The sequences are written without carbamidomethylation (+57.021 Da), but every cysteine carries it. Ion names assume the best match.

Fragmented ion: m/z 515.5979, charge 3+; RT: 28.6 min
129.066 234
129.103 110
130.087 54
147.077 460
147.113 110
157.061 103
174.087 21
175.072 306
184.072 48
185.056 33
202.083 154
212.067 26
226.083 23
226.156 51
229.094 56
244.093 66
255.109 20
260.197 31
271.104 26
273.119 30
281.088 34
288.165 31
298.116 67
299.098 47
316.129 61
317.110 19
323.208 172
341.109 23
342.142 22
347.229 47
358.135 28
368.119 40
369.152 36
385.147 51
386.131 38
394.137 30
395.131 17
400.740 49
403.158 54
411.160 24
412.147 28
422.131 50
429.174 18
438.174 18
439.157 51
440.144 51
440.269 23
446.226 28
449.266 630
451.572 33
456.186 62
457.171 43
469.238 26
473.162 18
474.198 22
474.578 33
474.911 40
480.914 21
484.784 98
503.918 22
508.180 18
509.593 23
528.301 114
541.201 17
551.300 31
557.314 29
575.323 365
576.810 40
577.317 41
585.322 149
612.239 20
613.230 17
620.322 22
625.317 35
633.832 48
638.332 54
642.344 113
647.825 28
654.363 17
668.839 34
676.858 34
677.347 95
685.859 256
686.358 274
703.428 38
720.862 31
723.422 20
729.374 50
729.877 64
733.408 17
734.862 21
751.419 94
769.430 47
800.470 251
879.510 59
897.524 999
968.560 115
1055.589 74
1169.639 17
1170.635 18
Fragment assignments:
147.113  y1
260.197  y2
347.229  y3
575.323  y5
288.165  y5(2+)
800.470  y7
400.740  y7(2+)
897.524  y8
449.266  y8(2+)
968.560  y9
484.784  y9(2+)
1055.589  y10
528.301  y10(2+)
1169.639  y11
585.322  y11(2+)
642.344  y12(2+)
685.859  y13(2+)
729.374  y14(2+)
175.072  b2
129.103  y1-H2O
130.087  y1-NH3
557.314  y5-H2O
879.510  y8-H2O
576.810  y11-NH3(2+)
633.832  y12-NH3(2+)
676.858  y13-H2O(2+)
677.347  y13-NH3(2+)
720.862  y14-NH3(2+)
157.061  b2-H2O
244.093  b3-H2O
358.135  b4-H2O
473.162  b5-NH3
147.077  a2
509.593  precursor-H2O(3+)
174.087  int. SN-CO
184.072  int. SN-H2O
202.083  int. SN
226.156  int. PK
229.094  int. NN
255.109  int. NSA-H2O
273.119  int. NSA
323.208  int. PPK
403.158  int. SSNN
551.300  int. PPKPM
638.332  int. PPKPMS
654.363  int. PKPMSL
577.317  y11-NH3(2+) 13C
686.358  y13(2+) 13C
729.877  y14(2+) 13C
1170.635  y11 13C
Suggested sequence: SSSNNSAPPKPMSLK
Conf.: almost certain
Next best: none in contention
Mods: none
Molecular formula: C64H109N19O23S
Theoretical neutral mass: 1543.7664 Da
Error: +3.5 ppm
Intensity explained: 77%
Bonds covered: 12 of 14
From protein: T-complex protein 10A homolog 1 (TCP10L, Q8TDR4)
Stretches of unproven order: P9-K10, P11-M12

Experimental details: The sample material stems from Homo sapiens. Digestion was done with trypsin. These are HCD spectra.